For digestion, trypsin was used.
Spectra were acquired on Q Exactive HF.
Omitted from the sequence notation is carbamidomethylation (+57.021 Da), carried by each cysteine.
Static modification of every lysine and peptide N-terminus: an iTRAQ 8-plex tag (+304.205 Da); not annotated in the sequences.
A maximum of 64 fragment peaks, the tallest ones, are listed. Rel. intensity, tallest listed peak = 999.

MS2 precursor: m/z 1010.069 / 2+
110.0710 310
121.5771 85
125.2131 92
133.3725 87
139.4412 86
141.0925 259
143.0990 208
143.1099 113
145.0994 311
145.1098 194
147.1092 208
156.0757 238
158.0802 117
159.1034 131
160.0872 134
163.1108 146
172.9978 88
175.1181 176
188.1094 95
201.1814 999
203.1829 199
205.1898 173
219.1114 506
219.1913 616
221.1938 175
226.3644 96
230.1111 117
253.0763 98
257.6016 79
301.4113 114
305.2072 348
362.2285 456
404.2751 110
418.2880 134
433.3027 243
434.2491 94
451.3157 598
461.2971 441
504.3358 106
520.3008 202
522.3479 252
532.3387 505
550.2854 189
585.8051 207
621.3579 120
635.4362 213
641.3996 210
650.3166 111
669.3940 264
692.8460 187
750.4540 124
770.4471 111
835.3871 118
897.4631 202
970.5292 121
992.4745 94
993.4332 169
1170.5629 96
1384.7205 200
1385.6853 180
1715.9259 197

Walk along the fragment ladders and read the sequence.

The precursor at m/z 1010.069, charge 2+, has a neutral mass of 2018.123 Da.

y series read C-terminus first; origin at water plus a proton (19.018):
y1 451.3157: +432.2979 = K(+304.21)
y2 522.3479: +71.0322 = A
y3 635.4362: +113.0883 = L/I
y4 750.4540: +115.0178 = D
From the final y ion to the full peptide (MH+): 1268.68 = a stretch that the mass alone does not identify

Reading from the N-terminal end, the b series starts at a proton (1.007):
b1 362.2285: +361.2212 = G with the terminal +304.21
b2 461.2971: +99.0686 = V
b3 532.3387: +71.0416 = A
b4 669.3940: +137.0553 = H
b5 770.4471: +101.0531 = T
b7 970.5292: +200.0821 = a gap consistent with A + E
b(n) 1384.7205: +414.1913 = a stretch that the mass alone does not identify
From the end of the b ladder to the whole peptide (MH+, less water): 616.40 = a stretch that the mass alone does not identify

The complement of y 750.4540 lies 299.15 from b 970.5292: a gap consistent with L/I + W

Result: GVAHT<gap 200.0821><gap 299.15>DLAK, incomplete where a mass is shown. L is written for L/I.

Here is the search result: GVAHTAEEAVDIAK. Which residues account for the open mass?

200.0821: AE, 200.080 by calculation
299.15: EAV, 299.148 by calculation
The whole peptide comes to 2018.126 Da, against 2018.123 measured.

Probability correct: 0.99
Identified fragments: imm H 110.0710; b1 362.2285; a2 433.3027; y1 451.3157; b2 461.2971; a3 504.3358; y2 522.3479; b3 532.3387; b8++ 550.2854; b9++ 585.8051; y3 635.4362; a4 641.3996; b4 669.3940; b11++ 692.8460; y4 750.4540; b5 770.4471; b7 970.5292; b11 1384.7205